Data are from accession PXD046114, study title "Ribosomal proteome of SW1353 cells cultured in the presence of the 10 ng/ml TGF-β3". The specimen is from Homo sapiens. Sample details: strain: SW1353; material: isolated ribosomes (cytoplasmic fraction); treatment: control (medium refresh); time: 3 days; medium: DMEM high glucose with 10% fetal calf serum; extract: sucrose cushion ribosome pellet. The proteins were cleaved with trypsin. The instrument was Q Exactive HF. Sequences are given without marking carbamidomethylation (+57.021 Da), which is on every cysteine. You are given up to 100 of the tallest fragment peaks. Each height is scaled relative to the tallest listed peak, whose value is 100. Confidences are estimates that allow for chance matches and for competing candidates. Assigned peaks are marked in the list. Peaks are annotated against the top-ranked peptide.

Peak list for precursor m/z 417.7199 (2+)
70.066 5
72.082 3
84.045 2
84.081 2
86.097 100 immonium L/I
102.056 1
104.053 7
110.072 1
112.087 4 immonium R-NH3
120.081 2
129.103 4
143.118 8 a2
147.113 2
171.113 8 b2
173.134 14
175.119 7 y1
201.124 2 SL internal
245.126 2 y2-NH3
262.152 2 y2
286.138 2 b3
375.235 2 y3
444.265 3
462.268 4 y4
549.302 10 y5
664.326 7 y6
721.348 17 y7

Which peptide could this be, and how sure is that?
* LGDSSLSR | 99%

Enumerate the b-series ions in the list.
b2 and b3.

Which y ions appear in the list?
y1, y2, y3, y4, y5, y6 and y7.

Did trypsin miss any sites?
Missed cleavages: none.